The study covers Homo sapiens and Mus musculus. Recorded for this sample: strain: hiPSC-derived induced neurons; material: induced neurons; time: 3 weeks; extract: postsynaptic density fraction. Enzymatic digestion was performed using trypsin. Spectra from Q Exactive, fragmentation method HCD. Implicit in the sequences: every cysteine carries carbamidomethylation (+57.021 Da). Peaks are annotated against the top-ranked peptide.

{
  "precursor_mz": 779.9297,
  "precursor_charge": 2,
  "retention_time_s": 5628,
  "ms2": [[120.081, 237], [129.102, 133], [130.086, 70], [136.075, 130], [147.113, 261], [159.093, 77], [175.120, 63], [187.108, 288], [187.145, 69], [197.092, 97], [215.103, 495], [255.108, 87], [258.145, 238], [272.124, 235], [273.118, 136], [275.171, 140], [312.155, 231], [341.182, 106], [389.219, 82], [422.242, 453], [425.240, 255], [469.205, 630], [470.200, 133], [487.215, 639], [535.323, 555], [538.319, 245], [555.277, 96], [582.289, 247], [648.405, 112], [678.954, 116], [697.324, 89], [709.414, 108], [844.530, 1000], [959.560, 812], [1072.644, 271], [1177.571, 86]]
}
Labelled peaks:
mz,ion
147.11,y1 +K
275.17,y2 +Q
422.24,y3 +F
535.32,y4 +L
648.41,y5 +I
844.53,y7 +PV
959.56,y8 +D
1072.64,y9 +I
215.10,b2 +(fo)-SV
272.12,b3 +G
487.22,b5 +NT
129.10,y1-H2O
130.09,y1-NH3
258.15,y2-NH3
197.09,b2-H2O
469.21,b5-H2O
582.29,b6-H2O
187.11,a2
255.11,int GNT-H2O
273.12,int GNT
312.16,int DPV
389.22,int LFQ
425.24,int IDPV
120.08,imm F
Suggested sequence: (fo)-SVGNTIDPVILFQK
Confidence: 80%
Could also be: S(fo)VGNTIDPVILFQK [5%]
The doubt is over which residue is modified.
Source protein: Microtubule-associated protein 1B (MAP1B, P46821)
Protein positions: 401-414